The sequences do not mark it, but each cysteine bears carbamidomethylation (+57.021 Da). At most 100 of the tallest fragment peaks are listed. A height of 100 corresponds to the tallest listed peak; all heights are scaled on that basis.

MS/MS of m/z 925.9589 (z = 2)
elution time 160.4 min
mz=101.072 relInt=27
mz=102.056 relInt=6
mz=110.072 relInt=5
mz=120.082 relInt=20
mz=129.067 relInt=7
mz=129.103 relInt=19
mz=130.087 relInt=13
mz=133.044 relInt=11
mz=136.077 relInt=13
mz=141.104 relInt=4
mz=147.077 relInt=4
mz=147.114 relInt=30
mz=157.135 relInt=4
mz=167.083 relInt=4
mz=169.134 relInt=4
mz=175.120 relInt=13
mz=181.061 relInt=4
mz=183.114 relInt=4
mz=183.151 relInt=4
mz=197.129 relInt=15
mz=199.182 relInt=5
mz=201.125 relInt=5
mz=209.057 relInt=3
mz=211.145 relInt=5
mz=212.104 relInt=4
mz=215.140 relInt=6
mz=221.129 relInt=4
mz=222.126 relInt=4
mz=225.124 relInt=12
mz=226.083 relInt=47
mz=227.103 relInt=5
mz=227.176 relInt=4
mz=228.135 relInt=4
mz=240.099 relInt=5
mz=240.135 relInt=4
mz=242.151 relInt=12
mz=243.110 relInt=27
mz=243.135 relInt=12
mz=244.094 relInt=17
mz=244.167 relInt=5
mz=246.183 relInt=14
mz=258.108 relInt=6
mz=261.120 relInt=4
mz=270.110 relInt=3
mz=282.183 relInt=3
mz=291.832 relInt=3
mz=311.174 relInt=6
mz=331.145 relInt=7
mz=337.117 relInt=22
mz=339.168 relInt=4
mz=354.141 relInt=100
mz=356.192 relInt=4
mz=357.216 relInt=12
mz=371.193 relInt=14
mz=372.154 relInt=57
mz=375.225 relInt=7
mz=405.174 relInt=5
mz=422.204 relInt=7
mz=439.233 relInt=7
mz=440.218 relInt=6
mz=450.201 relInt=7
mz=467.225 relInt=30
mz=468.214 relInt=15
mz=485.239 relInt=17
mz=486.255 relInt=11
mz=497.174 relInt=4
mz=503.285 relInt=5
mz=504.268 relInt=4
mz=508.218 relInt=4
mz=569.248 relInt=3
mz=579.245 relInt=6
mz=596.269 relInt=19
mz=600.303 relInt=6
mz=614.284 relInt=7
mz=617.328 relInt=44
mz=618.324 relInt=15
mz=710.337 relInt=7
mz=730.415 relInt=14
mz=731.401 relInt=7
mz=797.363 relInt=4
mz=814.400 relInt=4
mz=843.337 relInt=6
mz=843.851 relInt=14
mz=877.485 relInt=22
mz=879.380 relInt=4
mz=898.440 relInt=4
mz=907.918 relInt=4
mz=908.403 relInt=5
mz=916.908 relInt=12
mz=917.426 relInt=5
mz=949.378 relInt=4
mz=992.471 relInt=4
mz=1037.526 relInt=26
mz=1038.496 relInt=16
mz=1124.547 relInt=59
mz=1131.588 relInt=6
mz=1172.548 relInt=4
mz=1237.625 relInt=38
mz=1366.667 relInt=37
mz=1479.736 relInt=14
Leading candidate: ENQLQ[Deamidated]LSCFINQEVK
Assignment confidence: 0.99
PTMs: deamidation on Q5; Chemical formula: C79H127N21O28S; Calculated monoisotopic mass: 1849.8880 Da; Error: +8.2 ppm; Explained intensity: 70%; Taxon: Homo sapiens; Observed mass: 1849.903 Da
Fragment ions: 101.072 = Q immonium, 102.056 = a1, 120.082 = F immonium, 129.103 = y1-H2O, 130.087 = y1-NH3, 133.044 = C(cam) immonium, 147.114 = y1, 183.114 = internal LS-H2O, 201.125 = internal LS, 215.140 = internal LQ[Deamidated]-CO, 226.083 = b2-H2O, 228.135 = internal IN, 240.099 = internal QE-H2O, 242.151 = internal QL, 243.110 = internal NQ, 243.135 = internal LQ[Deamidated], 244.094 = b2, 246.183 = y2, 258.108 = internal QE, 354.141 = b3-H2O, 357.216 = y3-H2O, 371.193 = internal QLQ[Deamidated], 372.154 = b3, 375.225 = y3, 467.225 = b4-H2O, 468.214 = b4-NH3, 485.239 = b4, 486.255 = y4-NH3, 503.285 = y4, 596.269 = b5-H2O, 600.303 = y5-NH3, 614.284 = b5, 617.328 = y5, 710.337 = b6-NH3, 730.415 = y6, 797.363 = b7-NH3, 814.400 = b7, 877.485 = y7, 1037.526 = y8, 1124.547 = y9, 1237.625 = y10, 1366.667 = y11

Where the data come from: Origin (species): Homo sapiens. The sample: method: Q Exactive, LC-MS/MS. Digestion enzyme: trypsin. Fragmented by HCD.